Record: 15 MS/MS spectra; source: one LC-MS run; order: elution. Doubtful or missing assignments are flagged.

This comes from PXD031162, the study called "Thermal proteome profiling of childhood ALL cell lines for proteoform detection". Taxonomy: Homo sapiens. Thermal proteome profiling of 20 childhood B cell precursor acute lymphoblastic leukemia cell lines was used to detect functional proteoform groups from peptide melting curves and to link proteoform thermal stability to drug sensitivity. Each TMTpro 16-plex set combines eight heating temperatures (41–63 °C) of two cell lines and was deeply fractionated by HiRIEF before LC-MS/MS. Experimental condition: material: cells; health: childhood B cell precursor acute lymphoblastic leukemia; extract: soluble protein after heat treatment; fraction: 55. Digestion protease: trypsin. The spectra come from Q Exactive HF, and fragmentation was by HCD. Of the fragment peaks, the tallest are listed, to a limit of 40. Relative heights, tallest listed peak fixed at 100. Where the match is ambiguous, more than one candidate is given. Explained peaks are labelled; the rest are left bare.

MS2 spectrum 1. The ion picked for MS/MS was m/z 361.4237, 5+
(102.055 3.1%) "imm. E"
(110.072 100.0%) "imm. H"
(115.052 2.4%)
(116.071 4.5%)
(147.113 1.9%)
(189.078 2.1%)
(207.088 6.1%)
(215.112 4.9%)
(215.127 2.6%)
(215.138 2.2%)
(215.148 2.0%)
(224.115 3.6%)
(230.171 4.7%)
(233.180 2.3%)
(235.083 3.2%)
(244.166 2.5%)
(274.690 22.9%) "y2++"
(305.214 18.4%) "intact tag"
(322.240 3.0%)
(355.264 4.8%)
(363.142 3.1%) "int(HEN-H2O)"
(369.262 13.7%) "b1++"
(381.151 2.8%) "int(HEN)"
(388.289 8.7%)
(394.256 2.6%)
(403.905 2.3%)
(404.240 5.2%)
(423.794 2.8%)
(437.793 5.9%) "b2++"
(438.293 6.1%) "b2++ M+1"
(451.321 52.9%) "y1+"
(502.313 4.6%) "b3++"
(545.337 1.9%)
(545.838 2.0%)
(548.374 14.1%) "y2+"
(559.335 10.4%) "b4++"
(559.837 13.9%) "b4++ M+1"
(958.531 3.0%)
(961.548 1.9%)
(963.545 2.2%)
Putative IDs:
1. (tmtpro)-K(tmtpro)HENHPK(tmtpro) as its M+1 isotope (prob. 99%)
Elemental formula: C62[13C]21H135N17[15N]6O20; Explained intensity: 76%

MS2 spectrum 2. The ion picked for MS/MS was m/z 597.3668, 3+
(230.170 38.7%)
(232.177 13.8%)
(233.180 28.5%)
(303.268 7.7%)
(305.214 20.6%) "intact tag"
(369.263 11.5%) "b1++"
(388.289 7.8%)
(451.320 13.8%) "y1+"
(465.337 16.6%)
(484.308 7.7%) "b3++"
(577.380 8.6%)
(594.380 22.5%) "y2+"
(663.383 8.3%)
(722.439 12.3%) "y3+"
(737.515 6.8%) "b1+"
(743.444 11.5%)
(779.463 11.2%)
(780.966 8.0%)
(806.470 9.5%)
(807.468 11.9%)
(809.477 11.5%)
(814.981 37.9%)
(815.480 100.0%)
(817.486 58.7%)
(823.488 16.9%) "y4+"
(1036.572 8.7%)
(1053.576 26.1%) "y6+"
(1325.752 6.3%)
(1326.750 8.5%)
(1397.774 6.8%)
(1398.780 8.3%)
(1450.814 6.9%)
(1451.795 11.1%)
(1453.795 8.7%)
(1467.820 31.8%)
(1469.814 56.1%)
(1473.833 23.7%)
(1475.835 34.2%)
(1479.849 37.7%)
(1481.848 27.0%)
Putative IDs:
1. (tmtpro)-K(tmtpro)TETQE(me)K(tmtpro) (prob. 90%)
Elemental formula: C60[13C]21H139N13[15N]6O24; Explained intensity: 17%

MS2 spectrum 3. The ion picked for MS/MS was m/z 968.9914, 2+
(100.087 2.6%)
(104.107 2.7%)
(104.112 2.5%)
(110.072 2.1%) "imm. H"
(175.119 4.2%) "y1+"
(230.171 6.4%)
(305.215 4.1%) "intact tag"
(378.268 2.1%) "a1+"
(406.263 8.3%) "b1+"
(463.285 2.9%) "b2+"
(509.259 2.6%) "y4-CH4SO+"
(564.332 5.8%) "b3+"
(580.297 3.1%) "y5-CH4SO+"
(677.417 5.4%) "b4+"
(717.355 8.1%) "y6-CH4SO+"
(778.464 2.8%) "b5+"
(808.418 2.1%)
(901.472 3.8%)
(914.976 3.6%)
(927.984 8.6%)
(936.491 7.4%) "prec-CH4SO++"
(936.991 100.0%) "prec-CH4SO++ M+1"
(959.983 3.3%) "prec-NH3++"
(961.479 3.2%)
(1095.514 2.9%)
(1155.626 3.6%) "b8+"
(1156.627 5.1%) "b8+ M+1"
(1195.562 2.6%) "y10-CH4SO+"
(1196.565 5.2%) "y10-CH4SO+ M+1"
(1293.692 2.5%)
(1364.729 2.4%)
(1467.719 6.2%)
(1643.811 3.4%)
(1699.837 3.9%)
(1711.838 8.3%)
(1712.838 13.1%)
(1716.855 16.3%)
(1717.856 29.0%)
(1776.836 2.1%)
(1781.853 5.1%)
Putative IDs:
1. (tmtpro)-TGTITTFEHAHNM(ox)R as its M+1 isotope (prob. 90%)
Elemental formula: C76[13C]7H131N23[15N]2O26S; Explained intensity: 58%

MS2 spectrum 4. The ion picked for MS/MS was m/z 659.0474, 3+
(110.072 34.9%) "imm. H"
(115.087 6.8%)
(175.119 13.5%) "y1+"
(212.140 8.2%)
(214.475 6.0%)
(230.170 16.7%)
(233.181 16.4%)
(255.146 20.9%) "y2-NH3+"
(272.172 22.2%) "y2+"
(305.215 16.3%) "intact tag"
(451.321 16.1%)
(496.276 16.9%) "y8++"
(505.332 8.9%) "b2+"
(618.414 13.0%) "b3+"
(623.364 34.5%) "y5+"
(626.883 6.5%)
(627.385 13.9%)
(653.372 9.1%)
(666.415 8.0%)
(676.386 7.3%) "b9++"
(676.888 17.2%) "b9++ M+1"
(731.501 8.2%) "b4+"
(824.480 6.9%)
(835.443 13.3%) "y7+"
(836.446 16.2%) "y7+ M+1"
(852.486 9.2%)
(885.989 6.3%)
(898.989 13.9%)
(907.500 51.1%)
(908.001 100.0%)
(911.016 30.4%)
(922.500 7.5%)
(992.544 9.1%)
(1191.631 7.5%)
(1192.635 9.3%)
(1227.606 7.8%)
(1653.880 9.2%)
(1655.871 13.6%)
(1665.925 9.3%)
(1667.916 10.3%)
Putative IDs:
1. (tmtpro)-TVIIHDRPDITHPR as its M+1 isotope (prob. 99%)
Elemental formula: C81[13C]7H145N25[15N]2O24; Explained intensity: 37%

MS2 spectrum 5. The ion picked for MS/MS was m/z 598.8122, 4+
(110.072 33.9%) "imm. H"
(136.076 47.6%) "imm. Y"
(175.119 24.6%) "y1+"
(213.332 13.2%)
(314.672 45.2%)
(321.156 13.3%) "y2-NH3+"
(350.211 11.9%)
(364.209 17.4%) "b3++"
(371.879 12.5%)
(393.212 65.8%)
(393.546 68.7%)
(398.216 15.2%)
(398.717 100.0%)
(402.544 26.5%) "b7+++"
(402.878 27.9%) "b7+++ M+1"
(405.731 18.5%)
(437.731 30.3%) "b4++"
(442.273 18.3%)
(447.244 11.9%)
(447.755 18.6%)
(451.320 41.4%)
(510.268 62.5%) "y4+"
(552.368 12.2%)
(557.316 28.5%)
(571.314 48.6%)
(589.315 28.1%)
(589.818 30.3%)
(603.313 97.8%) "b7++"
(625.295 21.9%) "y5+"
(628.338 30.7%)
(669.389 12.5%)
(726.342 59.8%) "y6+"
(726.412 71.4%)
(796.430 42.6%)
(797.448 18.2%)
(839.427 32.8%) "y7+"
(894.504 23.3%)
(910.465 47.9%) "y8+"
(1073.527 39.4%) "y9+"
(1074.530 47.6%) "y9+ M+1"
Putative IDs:
1. (tmtpro)-RHEM(ox)PPHIYAITDTAYR as its M+1 isotope (prob. 98%)
Elemental formula: C100[13C]7H164N28[15N]2O30S; Explained intensity: 44%

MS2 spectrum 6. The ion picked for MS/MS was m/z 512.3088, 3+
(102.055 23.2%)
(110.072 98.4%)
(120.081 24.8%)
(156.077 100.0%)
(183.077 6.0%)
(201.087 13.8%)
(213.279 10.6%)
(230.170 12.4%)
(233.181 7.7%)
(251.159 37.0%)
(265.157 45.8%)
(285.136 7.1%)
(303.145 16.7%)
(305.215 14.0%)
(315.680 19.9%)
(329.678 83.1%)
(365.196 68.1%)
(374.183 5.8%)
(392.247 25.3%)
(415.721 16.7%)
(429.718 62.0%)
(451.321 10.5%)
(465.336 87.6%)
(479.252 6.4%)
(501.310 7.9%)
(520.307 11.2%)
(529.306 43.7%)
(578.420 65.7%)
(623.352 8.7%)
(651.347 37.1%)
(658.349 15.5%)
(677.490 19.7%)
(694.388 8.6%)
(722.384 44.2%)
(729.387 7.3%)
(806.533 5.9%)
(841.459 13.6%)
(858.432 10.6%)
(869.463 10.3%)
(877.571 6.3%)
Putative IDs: no confident match

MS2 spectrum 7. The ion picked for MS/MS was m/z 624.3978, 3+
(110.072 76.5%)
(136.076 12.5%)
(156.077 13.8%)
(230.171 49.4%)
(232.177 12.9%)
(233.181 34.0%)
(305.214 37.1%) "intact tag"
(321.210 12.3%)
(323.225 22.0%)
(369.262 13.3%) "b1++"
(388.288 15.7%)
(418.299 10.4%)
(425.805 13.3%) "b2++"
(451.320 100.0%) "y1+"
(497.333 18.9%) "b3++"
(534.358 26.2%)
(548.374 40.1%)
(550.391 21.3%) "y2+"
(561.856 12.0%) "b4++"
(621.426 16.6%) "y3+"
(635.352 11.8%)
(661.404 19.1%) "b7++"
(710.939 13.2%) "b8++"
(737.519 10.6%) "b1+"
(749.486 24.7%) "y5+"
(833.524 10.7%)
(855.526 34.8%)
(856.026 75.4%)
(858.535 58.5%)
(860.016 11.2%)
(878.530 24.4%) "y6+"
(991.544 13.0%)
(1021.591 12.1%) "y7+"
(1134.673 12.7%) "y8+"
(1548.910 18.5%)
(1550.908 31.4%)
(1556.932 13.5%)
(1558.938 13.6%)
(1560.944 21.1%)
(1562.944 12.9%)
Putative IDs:
1. (tmtpro)-K(tmtpro)LE(me)EGAAVK(tmtpro) (prob. 90%)
Elemental formula: C66[13C]21H150N14[15N]6O23; Explained intensity: 35%

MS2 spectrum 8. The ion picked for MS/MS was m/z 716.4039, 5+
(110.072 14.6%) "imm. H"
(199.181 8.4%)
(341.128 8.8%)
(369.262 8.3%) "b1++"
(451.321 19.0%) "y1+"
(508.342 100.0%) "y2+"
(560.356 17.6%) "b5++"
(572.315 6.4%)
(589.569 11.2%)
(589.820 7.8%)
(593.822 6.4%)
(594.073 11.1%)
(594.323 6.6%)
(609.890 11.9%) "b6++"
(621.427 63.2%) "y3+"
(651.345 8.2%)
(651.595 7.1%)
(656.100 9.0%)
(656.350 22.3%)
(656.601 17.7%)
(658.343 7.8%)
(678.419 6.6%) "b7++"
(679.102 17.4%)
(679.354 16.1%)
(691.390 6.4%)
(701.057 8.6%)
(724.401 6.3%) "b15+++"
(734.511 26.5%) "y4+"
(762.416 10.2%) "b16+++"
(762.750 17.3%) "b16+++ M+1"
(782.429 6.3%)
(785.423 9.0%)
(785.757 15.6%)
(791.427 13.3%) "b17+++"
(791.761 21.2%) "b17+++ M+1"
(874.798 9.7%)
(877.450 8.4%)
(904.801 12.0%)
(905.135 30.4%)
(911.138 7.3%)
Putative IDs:
1. (tmtpro)-K(tmtpro)PVGEVHSQFSTGHANSPC(cam)TIIIGK(tmtpro) as its M+1 isotope (prob. 90%)
Elemental formula: C140[13C]21H261N37[15N]6O45S; Explained intensity: 54%

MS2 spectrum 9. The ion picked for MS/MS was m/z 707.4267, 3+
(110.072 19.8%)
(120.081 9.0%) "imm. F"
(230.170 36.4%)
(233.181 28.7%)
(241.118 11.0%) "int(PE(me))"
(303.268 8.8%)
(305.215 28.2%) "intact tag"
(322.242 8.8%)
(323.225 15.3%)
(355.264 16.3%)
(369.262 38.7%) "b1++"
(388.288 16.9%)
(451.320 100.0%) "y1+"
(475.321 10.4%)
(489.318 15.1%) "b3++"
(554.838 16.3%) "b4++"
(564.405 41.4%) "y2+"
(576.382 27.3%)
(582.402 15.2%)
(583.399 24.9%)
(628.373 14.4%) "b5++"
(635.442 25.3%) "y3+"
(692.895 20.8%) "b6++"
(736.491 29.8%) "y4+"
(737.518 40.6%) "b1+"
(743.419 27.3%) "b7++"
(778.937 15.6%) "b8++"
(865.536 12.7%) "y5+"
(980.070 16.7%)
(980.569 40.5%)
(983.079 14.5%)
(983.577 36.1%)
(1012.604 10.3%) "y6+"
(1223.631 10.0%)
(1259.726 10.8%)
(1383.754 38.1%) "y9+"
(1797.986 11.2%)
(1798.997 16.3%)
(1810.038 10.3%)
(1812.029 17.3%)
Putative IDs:
1. (tmtpro)-K(tmtpro)PE(me)MFETAIK(tmtpro) (prob. 90%)
Elemental formula: C79[13C]21H165N15[15N]6O25S; Explained intensity: 55%

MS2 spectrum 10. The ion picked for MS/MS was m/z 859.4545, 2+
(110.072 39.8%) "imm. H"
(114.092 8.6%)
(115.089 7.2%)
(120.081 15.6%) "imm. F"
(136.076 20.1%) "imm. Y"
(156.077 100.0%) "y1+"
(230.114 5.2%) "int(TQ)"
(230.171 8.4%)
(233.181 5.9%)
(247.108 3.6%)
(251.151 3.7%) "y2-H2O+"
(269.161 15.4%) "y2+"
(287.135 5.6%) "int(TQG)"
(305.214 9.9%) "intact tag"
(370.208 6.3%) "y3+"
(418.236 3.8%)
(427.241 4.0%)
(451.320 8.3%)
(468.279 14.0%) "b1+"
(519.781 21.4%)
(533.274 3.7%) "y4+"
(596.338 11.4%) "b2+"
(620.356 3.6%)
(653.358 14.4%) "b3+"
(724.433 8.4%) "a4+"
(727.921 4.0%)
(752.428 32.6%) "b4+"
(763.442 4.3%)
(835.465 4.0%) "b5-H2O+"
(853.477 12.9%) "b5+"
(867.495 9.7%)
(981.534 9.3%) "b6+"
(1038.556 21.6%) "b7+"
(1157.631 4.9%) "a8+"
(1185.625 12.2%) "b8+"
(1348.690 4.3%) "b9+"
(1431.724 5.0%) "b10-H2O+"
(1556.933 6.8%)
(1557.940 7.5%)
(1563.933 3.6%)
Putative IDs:
1. (tmtpro)-YQGVTQGFYTIH (prob. 90%)
Elemental formula: C74[13C]7H117N17[15N]2O22; Explained intensity: 77%; Specificity: one end was not made by the enzyme

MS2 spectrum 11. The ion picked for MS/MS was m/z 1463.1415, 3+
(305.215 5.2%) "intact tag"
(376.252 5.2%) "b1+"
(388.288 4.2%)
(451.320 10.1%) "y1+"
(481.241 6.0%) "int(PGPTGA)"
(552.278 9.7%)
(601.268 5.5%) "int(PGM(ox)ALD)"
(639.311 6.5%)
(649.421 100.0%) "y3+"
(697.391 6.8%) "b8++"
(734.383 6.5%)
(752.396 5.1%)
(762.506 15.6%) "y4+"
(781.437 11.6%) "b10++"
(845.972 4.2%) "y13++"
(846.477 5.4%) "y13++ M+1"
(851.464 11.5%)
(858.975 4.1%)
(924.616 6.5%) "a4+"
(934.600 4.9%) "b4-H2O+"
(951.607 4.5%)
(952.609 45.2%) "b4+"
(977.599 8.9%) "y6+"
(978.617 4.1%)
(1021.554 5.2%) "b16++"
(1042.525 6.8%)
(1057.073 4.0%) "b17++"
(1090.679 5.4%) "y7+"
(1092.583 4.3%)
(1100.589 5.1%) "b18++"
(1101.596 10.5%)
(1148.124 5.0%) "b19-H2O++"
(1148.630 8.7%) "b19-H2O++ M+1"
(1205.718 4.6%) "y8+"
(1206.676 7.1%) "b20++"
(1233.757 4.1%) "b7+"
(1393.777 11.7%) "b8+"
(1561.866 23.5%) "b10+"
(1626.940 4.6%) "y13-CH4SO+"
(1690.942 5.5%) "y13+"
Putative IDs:
1. (tmtpro)-AGSK(tmtpro)PPSC(cam)PAPGPTGAASIVPSVPGM(ox)ALDLSQIPTK(tmtpro) as its M+2 isotope (prob. 85%)
2. (tmtpro)-AGSK(tmtpro)PPSC(cam)PAPGPTGAASIVPSVP(ox)GMALDLSQIPTK(tmtpro) as its M+2 isotope (prob. 5%)
The peaks do not settle the modification site.
Elemental formula: C175[13C]21H325N43[15N]6O58S2; Explained intensity: 81%

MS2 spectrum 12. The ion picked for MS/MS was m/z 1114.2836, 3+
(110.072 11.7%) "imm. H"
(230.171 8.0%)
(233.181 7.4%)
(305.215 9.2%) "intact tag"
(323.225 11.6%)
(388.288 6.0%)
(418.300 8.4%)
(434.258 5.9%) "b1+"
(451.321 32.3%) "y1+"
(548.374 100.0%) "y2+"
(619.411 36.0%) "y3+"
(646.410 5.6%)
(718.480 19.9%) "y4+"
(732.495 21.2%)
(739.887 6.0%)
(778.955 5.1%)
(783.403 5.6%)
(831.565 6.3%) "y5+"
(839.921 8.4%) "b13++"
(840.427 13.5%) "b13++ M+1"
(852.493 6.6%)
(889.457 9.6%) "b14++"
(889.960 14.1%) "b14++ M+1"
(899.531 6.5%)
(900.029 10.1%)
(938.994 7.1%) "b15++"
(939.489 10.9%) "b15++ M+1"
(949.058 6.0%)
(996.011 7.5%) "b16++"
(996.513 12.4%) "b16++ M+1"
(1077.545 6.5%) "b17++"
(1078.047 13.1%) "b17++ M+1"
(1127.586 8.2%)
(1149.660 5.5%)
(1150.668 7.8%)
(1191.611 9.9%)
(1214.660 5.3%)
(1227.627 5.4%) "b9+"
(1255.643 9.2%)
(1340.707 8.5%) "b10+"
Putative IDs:
1. (tmtpro)-ETFASTASQLHSNVVNYVQQIVAPK(tmtpro) as its M+1 isotope (prob. 95%)
Elemental formula: C137[13C]14H241N35[15N]4O45; Explained intensity: 68%

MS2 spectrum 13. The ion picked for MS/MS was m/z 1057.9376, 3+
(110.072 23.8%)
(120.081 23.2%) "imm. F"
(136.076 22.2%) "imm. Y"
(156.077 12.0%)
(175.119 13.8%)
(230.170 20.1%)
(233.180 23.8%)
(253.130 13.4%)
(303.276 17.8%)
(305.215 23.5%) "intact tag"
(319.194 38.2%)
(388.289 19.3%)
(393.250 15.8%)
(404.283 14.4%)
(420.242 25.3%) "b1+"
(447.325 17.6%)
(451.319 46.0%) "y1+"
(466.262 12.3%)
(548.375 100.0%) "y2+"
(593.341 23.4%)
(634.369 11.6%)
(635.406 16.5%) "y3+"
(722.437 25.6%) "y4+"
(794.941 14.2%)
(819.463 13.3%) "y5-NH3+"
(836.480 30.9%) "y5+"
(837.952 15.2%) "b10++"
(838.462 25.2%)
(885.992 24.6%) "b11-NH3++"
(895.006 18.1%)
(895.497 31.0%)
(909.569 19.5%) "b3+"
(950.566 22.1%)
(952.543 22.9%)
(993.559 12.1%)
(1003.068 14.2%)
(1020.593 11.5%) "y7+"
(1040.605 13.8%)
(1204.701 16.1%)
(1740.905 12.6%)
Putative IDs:
1. (tmtpro)-DGK(tmtpro)PPYSYASLITFAINSSPK(tmtpro) as its M+3 isotope (prob. 90%)
Elemental formula: C128[13C]21H233N27[15N]6O41; Explained intensity: 45%

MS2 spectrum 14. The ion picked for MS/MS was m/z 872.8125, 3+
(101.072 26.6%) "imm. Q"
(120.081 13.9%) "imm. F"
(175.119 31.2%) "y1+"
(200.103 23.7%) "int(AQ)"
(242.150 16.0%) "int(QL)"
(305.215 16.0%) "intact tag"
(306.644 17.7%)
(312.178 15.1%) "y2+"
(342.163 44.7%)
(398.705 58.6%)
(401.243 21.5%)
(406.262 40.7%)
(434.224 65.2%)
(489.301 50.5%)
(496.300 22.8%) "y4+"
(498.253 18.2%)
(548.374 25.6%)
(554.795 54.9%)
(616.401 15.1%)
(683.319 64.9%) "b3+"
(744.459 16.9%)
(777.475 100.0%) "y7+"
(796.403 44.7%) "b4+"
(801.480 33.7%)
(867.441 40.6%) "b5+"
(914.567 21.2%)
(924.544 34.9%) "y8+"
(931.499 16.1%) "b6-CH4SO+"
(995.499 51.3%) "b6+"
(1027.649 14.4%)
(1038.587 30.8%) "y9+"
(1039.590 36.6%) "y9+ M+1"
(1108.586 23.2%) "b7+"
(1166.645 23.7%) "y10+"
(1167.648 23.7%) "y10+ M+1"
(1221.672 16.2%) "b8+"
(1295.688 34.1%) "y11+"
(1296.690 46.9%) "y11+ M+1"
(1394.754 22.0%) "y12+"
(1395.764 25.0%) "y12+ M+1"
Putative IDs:
1. (tmtpro)-C(cam)M(ox)ALAQLLVEQNFPAIAIHR as its M+1 isotope (prob. 99%)
Elemental formula: C110[13C]7H192N30[15N]2O31S2; Explained intensity: 62%

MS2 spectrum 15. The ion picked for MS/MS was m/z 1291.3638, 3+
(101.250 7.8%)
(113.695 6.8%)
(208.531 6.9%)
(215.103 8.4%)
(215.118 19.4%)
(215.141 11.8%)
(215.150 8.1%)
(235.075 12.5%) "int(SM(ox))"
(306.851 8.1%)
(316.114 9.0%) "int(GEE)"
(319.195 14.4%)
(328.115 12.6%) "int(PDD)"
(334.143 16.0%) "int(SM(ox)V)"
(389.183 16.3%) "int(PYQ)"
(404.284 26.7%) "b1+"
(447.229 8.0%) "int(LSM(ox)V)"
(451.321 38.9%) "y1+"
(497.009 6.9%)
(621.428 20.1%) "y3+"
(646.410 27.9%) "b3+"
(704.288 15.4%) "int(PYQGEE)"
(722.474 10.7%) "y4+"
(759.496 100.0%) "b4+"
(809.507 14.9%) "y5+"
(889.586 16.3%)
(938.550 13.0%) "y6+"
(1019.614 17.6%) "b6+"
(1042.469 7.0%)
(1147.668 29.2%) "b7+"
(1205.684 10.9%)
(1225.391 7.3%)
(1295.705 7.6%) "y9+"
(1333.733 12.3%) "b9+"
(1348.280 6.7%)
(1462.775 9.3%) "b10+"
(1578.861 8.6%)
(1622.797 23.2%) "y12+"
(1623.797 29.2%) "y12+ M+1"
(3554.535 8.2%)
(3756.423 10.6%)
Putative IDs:
1. (tmtpro)-VLELPYQGEELSM(ox)VILLPDDIEDESTGLK(tmtpro) as its M+2 isotope (prob. 99%)
Elemental formula: C160[13C]14H283N33[15N]4O58S; Explained intensity: 73%